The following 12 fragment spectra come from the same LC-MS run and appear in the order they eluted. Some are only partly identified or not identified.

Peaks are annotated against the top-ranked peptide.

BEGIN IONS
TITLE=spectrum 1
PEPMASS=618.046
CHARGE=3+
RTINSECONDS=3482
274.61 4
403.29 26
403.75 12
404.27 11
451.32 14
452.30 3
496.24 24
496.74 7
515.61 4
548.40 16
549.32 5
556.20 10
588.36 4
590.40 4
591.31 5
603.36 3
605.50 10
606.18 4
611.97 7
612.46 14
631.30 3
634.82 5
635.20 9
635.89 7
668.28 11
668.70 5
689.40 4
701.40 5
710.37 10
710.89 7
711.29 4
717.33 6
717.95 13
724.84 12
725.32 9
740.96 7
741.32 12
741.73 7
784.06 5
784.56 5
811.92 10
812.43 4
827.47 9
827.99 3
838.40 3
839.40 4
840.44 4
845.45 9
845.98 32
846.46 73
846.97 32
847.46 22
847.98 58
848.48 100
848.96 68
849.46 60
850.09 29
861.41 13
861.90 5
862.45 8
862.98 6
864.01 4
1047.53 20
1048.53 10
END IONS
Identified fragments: 403.29 y4^2; 496.24 y6^2; 1047.53 b7; 451.32 y1; 861.41 b5; 724.84 y10^2; 668.28 y9^2; 1048.53 b7+i; 701.40 b10^2; 590.40 y2-NH3; 689.40 y3-NH3; 452.30 y1+i; 631.30 b3; 603.36 a3
Likeliest peptide: (tmtpro)-VLNTEADVVRK(tmtpro) (prob. 90%)
Bond coverage: 6 of 10 | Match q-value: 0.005 | Neutral mass: 1851.116 Da | Residues whose order the peaks leave open: T4-E5, A6-D7, V8-R10

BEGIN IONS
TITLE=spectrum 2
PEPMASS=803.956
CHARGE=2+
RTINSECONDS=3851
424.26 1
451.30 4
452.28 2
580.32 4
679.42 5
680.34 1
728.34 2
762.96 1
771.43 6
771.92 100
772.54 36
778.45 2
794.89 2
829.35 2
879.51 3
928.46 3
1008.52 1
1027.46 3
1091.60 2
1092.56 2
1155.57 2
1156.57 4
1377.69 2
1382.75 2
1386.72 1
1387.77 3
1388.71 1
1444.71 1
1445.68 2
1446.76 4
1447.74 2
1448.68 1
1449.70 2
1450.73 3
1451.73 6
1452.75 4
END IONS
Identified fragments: 679.42 y3; 1156.57 b7; 580.32 y2; 451.30 y1; 1027.46 b6; 928.46 b5; 879.51 y5; 1155.57 y7; 452.28 b1; 728.34 b3; 829.35 b4; 680.34 y3+i; 424.26 a1
Likeliest peptide: (tmtpro)-FM(ox)ETVVEK(tmtpro) (prob. 90%)
Bond coverage: 6 of 7 | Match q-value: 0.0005 | Neutral mass: 1605.897 Da | Residues whose order the peaks leave open: M2-E3

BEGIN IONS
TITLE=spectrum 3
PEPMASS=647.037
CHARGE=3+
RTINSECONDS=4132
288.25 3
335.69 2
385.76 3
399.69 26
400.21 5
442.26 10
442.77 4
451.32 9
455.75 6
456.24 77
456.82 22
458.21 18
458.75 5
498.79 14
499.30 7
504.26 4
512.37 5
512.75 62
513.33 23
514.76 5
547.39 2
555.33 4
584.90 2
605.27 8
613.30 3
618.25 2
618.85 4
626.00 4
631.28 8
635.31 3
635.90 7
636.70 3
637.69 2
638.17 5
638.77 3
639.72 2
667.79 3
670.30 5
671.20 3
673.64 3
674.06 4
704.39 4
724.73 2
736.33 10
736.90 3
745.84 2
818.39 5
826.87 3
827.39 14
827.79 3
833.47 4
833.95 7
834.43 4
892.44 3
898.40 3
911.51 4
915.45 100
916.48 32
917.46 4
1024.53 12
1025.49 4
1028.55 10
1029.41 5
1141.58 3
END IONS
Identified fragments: 915.45 y8; 456.24 b5^2; 512.75 b6^2; 916.48 y8+i; 399.69 b4^2; 458.21 y8^2; 1024.53 b6; 1028.55 y9; 605.27 y5; 1029.41 y9+i; 670.30 b3; 514.76 y9^2; 1025.49 b6+i; 504.26 y4; 555.33 b2; 911.51 b5; 704.39 y6; 635.31 y11^2; 1141.58 y10; 671.20 b3+i; 335.69 b3^2
Likeliest peptide: (tmtpro)-LHDQLLPNVTTVER (prob. 99%)
Bond coverage: 8 of 13 | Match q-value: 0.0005 | Neutral mass: 1938.089 Da | Residues whose order the peaks leave open: L1-H2, P7-N8, T11-R14

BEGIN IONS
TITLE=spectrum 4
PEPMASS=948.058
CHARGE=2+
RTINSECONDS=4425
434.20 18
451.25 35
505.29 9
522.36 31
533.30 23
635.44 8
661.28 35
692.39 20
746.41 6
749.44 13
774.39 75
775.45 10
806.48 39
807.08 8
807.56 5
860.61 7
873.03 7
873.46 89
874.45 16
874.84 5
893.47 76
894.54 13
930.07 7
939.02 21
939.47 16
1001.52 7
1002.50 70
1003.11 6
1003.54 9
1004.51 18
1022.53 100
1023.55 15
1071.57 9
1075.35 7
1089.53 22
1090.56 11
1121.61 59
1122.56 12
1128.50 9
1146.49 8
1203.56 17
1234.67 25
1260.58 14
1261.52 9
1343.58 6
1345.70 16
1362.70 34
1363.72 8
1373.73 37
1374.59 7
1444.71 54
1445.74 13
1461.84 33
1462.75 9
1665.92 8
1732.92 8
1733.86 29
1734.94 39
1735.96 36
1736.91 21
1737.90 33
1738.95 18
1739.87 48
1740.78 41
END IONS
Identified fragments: 1022.53 y7; 873.46 b5; 774.39 b4; 1121.61 y8; 1444.71 b11; 451.25 y1; 661.28 b3; 1362.70 y10; 1461.84 y11; 1234.67 y9; 533.30 b2; 939.02 parent-H2O^2; 434.20 b1; 1004.51 y7-H2O; 874.45 b5+i; 1345.70 b10; 1023.55 y7+i; 1445.74 b11+i; 1122.56 y8+i; 775.45 b4+i; 505.29 a2; 1128.50 b8-NH3; 1071.57 b7-NH3; 1462.75 y11+i; 1363.72 y10+i; 1001.52 b6; 746.41 a4
Likeliest peptide: (tmtpro)-EVQLVQSGAEVK(tmtpro) (prob. 99%)
Bond coverage: 8 of 11 | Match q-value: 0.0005 | Neutral mass: 1894.101 Da | Residues whose order the peaks leave open: S7-E10

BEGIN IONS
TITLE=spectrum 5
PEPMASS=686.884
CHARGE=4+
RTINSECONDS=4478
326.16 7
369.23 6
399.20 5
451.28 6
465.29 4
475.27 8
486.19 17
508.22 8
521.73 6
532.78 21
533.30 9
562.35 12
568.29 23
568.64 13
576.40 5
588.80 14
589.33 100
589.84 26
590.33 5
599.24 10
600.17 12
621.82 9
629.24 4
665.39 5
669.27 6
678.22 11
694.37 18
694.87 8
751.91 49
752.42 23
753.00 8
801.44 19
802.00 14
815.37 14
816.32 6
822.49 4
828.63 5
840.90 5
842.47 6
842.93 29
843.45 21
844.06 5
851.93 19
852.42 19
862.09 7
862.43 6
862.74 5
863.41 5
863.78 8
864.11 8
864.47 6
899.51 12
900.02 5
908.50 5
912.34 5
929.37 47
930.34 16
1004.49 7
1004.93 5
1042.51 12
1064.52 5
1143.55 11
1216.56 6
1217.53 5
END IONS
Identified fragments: 589.33 b5^2; 751.91 b8^2; 929.37 y8; 842.93 b10-H2O^2; 532.78 b4^2; 852.42 b10^2; 801.44 b9^2; 694.37 b7^2; 486.19 y4; 930.34 y8+i; 815.37 y7; 899.51 b11-H2O^2; 1042.51 y9; 1143.55 y10; 599.24 y5; 621.82 y11^2; 475.27 b3^2; 1004.49 y18^2; 521.73 y9^2; 369.23 b1^2; 669.27 y6-NH3; 816.32 y7+i; 908.50 b11^2; 399.20 y3; 840.90 y15^2; 465.29 y8^2
Likeliest peptide: (tmtpro)-K(tmtpro)PDDIPIDVTINESISHSR (prob. 99%)
Bond coverage: 13 of 18 | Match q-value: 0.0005 | Neutral mass: 2743.507 Da | Residues whose order the peaks leave open: P2-D3, P6-I7, E13-S14, H17-R19

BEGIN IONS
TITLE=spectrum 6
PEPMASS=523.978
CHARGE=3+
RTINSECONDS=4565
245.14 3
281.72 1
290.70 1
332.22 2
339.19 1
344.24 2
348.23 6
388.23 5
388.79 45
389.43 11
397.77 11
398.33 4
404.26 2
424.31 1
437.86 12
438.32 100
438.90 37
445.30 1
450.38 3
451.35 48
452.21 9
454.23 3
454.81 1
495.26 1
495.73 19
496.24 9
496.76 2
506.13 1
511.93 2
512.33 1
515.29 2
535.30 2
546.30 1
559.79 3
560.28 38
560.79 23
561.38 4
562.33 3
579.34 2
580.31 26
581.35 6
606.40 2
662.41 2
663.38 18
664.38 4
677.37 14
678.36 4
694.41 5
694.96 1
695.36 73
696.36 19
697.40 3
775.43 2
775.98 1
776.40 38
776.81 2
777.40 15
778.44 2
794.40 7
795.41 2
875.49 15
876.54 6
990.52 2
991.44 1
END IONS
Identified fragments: 438.32 b5^2; 695.36 y3; 451.35 y1; 388.79 b4^2; 560.28 b7^2; 776.40 b4; 580.31 y2; 495.73 b6^2; 696.36 y3+i; 663.38 b3; 875.49 b5; 677.37 y3-H2O; 397.77 y4^2; 452.21 y1+i; 794.40 y4; 348.23 y3^2; 581.35 y2+i; 876.54 b5+i; 664.38 b3+i; 454.23 y5^2; 990.52 b6; 795.41 y4+i; 991.44 b6+i
Likeliest peptide: (tmtpro)-VMQIVDEK(tmtpro) (prob. 99%)
Bond coverage: 5 of 7 | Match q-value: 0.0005 | Neutral mass: 1568.912 Da | Residues whose order the peaks leave open: V1-Q3

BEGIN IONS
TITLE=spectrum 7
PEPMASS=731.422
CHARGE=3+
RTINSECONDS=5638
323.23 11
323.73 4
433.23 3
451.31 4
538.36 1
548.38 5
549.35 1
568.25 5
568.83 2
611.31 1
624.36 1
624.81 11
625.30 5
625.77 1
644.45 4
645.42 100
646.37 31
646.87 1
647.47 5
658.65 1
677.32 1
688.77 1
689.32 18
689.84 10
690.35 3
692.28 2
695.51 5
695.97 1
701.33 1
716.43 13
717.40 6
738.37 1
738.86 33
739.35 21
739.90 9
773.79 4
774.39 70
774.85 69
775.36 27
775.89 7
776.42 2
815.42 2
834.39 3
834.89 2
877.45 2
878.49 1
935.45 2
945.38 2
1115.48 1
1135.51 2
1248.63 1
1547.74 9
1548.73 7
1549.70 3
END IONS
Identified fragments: 645.42 y3; 774.39 b11^2; 738.86 b10^2; 646.37 y3+i; 689.32 b9^2; 716.43 y4; 323.23 y3^2; 624.81 b8^2; 1547.74 b11; 1548.73 b11+i; 717.40 y4+i; 548.38 y2; 568.25 b7^2; 451.31 y1; 433.23 b1; 877.45 b5; 549.35 y2+i; 1248.63 b8; 878.49 b5+i
Likeliest peptide: (tmtpro)-QPFSIEEIEVAPPK(tmtpro) (prob. 99%)
Bond coverage: 9 of 13 | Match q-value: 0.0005 | Neutral mass: 2191.244 Da | Residues whose order the peaks leave open: P2-I5

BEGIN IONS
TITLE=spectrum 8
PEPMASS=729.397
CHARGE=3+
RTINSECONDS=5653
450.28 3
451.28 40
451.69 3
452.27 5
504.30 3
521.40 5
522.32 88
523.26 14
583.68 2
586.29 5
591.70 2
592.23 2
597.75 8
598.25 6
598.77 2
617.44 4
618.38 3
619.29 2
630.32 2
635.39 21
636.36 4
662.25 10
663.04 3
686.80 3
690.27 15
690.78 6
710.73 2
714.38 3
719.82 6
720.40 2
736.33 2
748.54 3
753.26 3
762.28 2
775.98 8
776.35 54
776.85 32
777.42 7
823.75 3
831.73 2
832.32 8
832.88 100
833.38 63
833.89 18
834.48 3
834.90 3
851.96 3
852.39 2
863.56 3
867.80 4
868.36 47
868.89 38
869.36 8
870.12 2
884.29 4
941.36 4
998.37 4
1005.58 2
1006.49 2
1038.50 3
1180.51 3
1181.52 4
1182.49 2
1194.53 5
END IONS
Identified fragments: 832.88 b13^2; 522.32 y2; 776.35 b12^2; 868.36 b14^2; 451.28 y1; 635.39 y3; 523.26 y2+i; 662.25 b10^2; 597.75 b9^2; 1194.53 b9; 998.37 b7; 636.36 y3+i; 884.29 b5; 941.36 b6; 617.44 y3-H2O; 748.54 y4; 863.56 y5; 753.26 b4
Likeliest peptide: (tmtpro)-TMSEMGGPVEDLIAK(tmtpro) (prob. 99%)
Bond coverage: 10 of 14 | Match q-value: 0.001 | Neutral mass: 2185.169 Da | Residues whose order the peaks leave open: T1-E4, P8-V9

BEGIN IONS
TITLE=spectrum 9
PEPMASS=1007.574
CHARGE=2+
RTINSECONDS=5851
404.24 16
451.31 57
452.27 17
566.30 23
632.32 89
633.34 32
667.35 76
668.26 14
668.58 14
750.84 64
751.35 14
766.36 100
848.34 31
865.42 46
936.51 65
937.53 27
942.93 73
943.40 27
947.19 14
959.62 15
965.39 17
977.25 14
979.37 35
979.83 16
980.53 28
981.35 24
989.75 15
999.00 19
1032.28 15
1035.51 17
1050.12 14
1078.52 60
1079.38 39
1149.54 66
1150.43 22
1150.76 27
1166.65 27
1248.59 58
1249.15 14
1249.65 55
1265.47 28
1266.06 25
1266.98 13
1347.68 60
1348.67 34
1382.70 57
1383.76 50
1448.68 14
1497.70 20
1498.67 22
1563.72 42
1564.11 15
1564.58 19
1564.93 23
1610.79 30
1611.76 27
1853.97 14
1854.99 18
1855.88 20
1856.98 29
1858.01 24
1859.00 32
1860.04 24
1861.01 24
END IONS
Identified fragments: 766.36 y4; 632.32 b3; 667.35 y3; 1149.54 b8; 936.51 y6; 1078.52 b7; 1347.68 b10; 1248.59 b9; 451.31 y1; 1382.70 y10; 1383.76 y10+i; 865.42 y5; 1563.72 b12; 1079.38 b7+i; 979.37 b6; 1348.67 b10+i; 633.34 b3+i; 848.34 b5; 1610.79 y12; 937.53 y6+i; 1611.76 y12+i; 1166.65 y8; 566.30 y2; 1150.43 b8+i; 1498.67 y11+i; 1497.70 y11; 1035.51 y7; 452.27 y1+i; 404.24 b1; 1448.68 b11; 668.26 y3+i
Likeliest peptide: (tmtpro)-VLDSEMVAVVTDK(tmtpro) (prob. 99%)
Bond coverage: 11 of 12 | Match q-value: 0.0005 | Neutral mass: 2013.133 Da | Residues whose order the peaks leave open: S4-E5

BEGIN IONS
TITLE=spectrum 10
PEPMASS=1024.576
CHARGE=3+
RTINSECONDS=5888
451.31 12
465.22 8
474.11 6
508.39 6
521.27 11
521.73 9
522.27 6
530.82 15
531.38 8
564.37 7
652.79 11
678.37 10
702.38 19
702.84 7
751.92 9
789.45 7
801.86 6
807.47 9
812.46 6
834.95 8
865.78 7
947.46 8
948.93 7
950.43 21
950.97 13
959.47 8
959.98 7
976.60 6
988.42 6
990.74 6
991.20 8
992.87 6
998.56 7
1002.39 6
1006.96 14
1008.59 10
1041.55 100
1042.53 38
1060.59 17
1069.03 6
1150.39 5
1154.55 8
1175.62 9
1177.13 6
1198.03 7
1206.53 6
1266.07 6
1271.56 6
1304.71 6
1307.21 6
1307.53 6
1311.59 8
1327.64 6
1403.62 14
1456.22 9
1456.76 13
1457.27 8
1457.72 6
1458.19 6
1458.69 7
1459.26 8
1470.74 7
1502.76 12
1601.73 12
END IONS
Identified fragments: 1041.55 y6; 1042.53 y6+i; 950.43 b15-H2O^2; 702.38 b10^2; 1060.59 b7; 530.82 b7^2; 1403.62 b10; 1006.96 y15^2 or b16-H2O^2; 1601.73 b12; 1502.76 b11; 451.31 y1; 521.27 y6^2; 652.79 b9^2; 678.37 y3; 807.47 y4; 1175.62 b8; 751.92 b11^2; 959.47 b15^2; 531.38 b2; 1154.55 y7; 834.95 y12^2; 947.46 b6; 948.93 y14^2; 1470.74 y10; 1327.64 y21^2; 1206.53 y19^2; 1304.71 b9
Likeliest peptide: (tmtpro)-LIEESAIDEVVVTNTIPHEVQK(tmtpro) (prob. 99%)
Bond coverage: 15 of 21 | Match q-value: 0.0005 | Neutral mass: 3070.706 Da | Residues whose order the peaks leave open: E4-A6, T13-T15, P17-H18, V20-Q21

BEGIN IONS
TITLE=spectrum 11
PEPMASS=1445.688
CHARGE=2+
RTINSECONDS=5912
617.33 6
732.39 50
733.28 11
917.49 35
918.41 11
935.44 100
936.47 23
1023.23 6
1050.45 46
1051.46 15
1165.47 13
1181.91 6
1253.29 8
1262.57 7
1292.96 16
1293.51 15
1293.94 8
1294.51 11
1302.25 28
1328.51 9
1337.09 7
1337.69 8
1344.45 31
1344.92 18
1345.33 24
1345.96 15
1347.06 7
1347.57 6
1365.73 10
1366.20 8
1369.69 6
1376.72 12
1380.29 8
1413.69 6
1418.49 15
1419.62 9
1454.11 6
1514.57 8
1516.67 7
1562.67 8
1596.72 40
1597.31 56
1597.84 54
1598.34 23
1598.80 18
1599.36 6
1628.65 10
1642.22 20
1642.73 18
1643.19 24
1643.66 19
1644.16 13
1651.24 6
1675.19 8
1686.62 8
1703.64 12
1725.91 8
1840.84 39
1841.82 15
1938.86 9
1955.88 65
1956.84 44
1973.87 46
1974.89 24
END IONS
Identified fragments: 935.44 y9; 1955.88 y17-NH3; 732.39 b4; 1956.84 y17-NH3+i; 1840.84 b13; 917.49 b6; 936.47 y9+i; 1841.82 b13+i; 1376.72 b10; 918.41 b6+i; 733.28 b4+i; 1725.91 b12; 1562.67 b11; 1262.57 b9; 617.33 b3
Likeliest peptide: (tmtpro)-NVVDGQPFTNWYDNGSNQVAFGR with an M+1 precursor (prob. 65%)
Neutral mass: 2889.361 Da (M+1 peak)

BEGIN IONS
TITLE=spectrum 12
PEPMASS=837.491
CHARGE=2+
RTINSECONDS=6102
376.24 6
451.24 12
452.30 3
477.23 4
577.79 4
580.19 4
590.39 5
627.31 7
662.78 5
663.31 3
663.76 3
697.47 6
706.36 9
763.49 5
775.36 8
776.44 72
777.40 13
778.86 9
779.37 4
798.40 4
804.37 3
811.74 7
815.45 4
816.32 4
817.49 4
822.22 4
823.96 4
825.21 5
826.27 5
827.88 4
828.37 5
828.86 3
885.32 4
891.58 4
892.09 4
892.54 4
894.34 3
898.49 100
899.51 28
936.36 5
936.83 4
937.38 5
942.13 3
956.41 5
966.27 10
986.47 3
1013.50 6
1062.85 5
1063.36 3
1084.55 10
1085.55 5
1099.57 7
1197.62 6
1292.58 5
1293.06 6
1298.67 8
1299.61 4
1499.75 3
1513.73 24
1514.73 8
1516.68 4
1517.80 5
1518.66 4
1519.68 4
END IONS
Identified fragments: 898.49 y8; 776.44 b5; 899.51 y8+i; 777.40 b5+i; 1084.55 y10; 1298.67 y12; 1099.57 b8; 376.24 b1; 1197.62 y11; 1013.50 y9; 590.39 b3; 1085.55 y10+i; 477.23 b2; 1299.61 y12+i; 986.47 b7; 1499.75 b12
Likeliest peptide: (tmtpro)-ATIADPILSALER (prob. 99%)
Bond coverage: 8 of 12 | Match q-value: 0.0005 | Neutral mass: 1672.967 Da | Residues whose order the peaks leave open: P6-I7, S9-E12

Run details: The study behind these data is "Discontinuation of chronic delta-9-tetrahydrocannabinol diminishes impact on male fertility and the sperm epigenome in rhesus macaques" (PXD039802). Organism of origin: Macaca mulatta. Adult male rhesus macaques consumed daily THC edibles with stepwise dose increases, then stopped THC; each animal served as its own control. Seminal fluid was sampled before THC, at moderate and heavy THC doses, and after discontinuation, and compared by TMT quantitative proteomics. Experimental condition: run type: fraction series; material: seminal fluid; mixed conditions: pre-THC, moderate THC, heavy THC and post-discontinuation samples plus pooled reference. Digestion was done with trypsin. Run on Orbitrap Fusion. Low-resolution MS/MS; allow 0.5 m/z on fragment masses.